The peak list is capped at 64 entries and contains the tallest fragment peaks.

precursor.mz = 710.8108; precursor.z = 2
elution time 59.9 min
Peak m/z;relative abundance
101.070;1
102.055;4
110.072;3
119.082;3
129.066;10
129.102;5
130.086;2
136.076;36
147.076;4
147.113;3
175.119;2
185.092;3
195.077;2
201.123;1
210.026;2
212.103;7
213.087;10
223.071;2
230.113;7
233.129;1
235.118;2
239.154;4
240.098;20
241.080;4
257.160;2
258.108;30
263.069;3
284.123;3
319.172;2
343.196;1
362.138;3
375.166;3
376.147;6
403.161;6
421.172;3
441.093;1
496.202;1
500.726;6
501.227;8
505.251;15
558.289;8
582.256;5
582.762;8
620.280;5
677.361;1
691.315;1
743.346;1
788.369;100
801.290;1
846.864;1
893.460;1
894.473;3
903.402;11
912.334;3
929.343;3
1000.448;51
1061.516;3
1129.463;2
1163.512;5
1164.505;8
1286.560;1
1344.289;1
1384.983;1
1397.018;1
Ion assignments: 175.119 y1 +R, 319.172 y3 +SG, 505.251 y4 +W, 620.280 y5 +D, 691.315 y6 +A, 788.369 y7 +P, 903.402 y8 +D, 1000.448 y9 +P, 500.726 y9^2, 1163.512 y10 +Y, 582.256 y10^2, 258.108 b2 +EQ, 421.172 b3 +Y, 240.098 b2-H2O, 241.080 b2-NH3, 403.161 b3-H2O, 102.055 a1, 230.113 a2, 185.092 int(PD-CO), 213.087 int(PD), 284.123 int(DPA), 376.147 int(YPD), 496.202 int(PDPAD), 101.070 immonium Q, 136.076 immonium Y
Proposed peptides:
1. EQYPDPADWSGR (high, 99%)
Chemical formula: C62H85N17O22
Monoisotopic mass: 1419.6055 Da
Share of listed intensity explained: 74%
Order not shown by the fragments: E1-Q2, S10-G11

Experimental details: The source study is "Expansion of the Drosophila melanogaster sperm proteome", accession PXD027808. Organism of origin: Drosophila melanogaster. Proteomic analysis of sperm isolated from seminal vesicles of Drosophila melanogaster males to expand the sperm proteome. Sperm came from 7-day-old virgin and mated males, about 300 males pooled per replicate, with two biological replicates per condition planned. Sample details: strain: w1118; material: sperm from seminal vesicles; time: 7 days old; medium: cornmeal medium. Peptides were produced with trypsin as the protease. Data were collected on Q Exactive.